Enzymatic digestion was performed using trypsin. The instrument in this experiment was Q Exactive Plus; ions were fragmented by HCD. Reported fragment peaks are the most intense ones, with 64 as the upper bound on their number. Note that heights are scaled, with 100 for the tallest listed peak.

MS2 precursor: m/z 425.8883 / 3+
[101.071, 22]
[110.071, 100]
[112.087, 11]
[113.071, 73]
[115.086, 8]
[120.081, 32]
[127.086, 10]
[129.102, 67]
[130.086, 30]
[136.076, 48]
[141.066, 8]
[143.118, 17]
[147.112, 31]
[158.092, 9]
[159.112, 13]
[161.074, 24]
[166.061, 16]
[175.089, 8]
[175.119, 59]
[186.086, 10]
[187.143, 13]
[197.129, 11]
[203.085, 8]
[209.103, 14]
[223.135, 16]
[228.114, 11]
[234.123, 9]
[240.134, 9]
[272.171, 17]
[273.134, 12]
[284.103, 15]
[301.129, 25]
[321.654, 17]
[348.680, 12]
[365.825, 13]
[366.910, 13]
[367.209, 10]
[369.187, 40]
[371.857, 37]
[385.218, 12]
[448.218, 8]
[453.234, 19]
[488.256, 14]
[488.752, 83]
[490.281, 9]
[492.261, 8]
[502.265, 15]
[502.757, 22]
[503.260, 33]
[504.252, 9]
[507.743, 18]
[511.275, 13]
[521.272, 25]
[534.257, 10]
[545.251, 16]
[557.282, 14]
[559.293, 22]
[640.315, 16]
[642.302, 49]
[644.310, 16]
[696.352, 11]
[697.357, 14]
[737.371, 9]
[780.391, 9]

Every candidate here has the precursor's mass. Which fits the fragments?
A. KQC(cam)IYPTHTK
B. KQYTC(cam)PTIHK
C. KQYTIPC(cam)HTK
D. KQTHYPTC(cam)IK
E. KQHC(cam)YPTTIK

The answer is C. Ion types: b and y; matched: 3 for A, 2 for B, 6 for C, 2 for D and 1 for E.

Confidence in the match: 0.99
Fragment matches: 110.07 [H immonium], 129.10 [y1-H2O+], 642.30 [y5+], 136.08 [Y immonium], 369.19 [y6-H2O++], 503.26 [b4-H2O+], 120.08 [b2-H2O++], 147.11 [y1+], 130.09 [y1-NH3+], 521.27 [b4+], 101.07 [Q immonium], 321.65 [y5++], 545.25 [y4+], 385.22 [y3+], 367.21 [y3-H2O+], 240.13 [b2-NH3+], 737.37 [y6-H2O+]